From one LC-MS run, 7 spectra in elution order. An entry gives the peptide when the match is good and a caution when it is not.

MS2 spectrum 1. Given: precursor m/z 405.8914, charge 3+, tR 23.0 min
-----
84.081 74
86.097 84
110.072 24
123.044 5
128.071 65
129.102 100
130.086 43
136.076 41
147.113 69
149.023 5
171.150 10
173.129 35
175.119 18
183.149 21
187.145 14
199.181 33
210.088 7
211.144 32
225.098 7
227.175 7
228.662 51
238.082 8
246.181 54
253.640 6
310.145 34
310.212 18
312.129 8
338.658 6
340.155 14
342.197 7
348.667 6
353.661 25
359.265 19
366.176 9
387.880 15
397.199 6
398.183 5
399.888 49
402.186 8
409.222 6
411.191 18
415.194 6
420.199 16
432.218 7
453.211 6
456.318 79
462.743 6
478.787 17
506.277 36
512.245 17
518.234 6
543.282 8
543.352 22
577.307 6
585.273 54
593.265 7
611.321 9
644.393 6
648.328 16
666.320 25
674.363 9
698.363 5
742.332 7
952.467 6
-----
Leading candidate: unidentified

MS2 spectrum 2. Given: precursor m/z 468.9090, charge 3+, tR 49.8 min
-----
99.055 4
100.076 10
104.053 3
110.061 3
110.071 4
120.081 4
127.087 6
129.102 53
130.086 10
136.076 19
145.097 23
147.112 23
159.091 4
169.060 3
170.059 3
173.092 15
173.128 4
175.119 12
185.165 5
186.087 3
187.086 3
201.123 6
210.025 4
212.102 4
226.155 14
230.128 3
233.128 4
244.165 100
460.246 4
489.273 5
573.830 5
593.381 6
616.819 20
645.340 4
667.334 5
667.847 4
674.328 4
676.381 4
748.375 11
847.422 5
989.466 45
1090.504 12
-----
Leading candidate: ATGYRAPEVTDPK (high, 90%)
Theoretical neutral mass: 1403.7045 Da; Order not fixed by the main ion series: G3-V9, T10-D11
Interpreted peaks: 244.165 [y2+], 129.102 [y1-H2O+], 145.097 [a2+], 147.112 [y1+], 616.819 [y11++], 136.076 [Y immonium], 173.092 [b2+], 226.155 [y2-H2O+], 130.086 [y1-NH3+], 201.123 [VT internal], 667.334 [y12++], 173.128 [VT-CO internal], 460.246 [y4+], 212.102 [b3-H2O+]

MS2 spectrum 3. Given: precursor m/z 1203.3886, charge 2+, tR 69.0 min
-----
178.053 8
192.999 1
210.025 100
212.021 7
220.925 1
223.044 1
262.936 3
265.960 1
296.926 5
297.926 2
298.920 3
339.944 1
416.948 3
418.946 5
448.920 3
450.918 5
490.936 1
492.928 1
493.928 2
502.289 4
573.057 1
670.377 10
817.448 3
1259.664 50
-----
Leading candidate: unassigned

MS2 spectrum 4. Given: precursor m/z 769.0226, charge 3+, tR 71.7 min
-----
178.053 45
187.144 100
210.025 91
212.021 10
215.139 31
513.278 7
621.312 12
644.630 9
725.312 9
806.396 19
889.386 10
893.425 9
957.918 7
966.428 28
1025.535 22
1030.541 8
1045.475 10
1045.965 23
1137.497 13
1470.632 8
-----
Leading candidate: not identified

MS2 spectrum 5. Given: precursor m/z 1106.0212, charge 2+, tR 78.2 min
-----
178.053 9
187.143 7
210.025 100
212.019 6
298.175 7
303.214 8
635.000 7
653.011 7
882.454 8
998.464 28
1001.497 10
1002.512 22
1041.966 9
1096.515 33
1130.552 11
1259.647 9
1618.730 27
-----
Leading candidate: no reliable match

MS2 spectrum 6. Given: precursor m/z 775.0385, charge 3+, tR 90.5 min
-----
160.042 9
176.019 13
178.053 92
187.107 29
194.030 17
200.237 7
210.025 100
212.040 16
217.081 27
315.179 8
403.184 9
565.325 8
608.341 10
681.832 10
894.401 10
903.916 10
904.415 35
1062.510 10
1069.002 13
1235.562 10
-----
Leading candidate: unidentified

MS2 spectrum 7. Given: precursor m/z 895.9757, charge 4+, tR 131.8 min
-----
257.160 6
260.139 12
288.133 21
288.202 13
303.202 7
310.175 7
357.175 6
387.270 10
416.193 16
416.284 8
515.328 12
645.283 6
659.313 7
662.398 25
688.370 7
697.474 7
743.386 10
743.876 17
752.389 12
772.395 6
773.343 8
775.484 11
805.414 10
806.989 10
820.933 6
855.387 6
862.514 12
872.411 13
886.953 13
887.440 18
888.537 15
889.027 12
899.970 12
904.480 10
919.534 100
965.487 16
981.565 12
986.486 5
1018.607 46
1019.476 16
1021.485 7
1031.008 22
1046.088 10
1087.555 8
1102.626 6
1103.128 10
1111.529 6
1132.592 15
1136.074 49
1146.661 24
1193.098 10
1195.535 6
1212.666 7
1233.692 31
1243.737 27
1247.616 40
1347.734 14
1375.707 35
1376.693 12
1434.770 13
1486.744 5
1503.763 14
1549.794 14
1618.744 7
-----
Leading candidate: no reliable match
Seems to contain ions of: AAVDSNSQVGSIFQVLR (2+, m/z 895.97): 288.202 [y2+], 357.175 [b4+], 387.270 [y3+], 515.328 [y4+], 645.283 [b7+], 662.398 [y5+], 773.343 [b8+], 775.484 [y6+], 862.514 [y7+], 872.411 [b9+], 919.534 [y8+], 1018.607 [y9+], 1146.661 [y10+], 1233.692 [y11+], 1347.734 [y12+], 1434.770 [y13+], 1549.794 [y14+]

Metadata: In terms of species, the sample is from Arabidopsis thaliana. Proteins were proteolysed with trypsin. Measurements were performed with Q Exactive as the instrument.